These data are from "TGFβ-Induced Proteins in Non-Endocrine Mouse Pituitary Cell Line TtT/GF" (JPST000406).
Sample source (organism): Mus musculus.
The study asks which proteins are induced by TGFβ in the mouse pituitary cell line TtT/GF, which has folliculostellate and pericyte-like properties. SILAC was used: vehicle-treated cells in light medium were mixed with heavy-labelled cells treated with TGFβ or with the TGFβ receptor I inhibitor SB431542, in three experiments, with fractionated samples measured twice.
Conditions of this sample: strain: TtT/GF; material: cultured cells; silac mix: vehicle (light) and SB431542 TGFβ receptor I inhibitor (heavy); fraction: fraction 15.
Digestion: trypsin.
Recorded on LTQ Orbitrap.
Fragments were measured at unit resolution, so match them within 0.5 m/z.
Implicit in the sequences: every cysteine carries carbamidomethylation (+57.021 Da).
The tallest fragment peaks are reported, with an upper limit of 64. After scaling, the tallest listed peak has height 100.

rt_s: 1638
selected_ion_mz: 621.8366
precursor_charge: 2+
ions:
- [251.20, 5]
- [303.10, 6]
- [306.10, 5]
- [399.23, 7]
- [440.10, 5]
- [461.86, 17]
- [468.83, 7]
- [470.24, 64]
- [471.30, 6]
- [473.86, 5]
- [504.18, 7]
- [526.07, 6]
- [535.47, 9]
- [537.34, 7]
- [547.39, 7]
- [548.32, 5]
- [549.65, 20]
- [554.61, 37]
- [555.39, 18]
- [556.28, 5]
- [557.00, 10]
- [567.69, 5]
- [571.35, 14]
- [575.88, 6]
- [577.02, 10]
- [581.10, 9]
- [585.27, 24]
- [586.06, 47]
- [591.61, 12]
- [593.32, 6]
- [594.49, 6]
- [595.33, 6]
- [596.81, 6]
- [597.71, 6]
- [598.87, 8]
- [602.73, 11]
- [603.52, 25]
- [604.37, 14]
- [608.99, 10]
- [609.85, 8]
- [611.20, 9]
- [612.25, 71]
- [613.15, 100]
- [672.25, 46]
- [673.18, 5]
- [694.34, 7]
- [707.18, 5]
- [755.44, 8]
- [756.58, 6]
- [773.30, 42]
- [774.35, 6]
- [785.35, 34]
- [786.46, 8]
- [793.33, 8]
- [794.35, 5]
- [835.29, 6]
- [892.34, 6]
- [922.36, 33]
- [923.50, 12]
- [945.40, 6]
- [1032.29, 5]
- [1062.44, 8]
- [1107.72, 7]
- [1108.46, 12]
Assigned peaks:
mz,ion
399.23,y3
470.24,y4
585.27,y5
672.25,y6
785.35,y7
922.36,y8
461.86,y8++
1108.46,y10
554.61,y10++
571.35,b5
773.30,b7
1062.44,b10
303.10,b3-H2O
440.10,b4-H2O
613.15,parent-H2O++
471.30,y4 isotope
673.18,y6 isotope
774.35,b7 isotope
786.46,y7 isotope
923.50,y8 isotope
Proposed peptide: K[Label:13C(6)]GEHLSDAFAR[Label:13C(6)]
How sure: 0.99
Mods: a heavy SILAC label on K1 and a heavy SILAC label on R11
Precursor mass error: +2.5 ppm
Intensity explained: 51%
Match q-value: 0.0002
Order taken from the database: G2-E3, F9-A10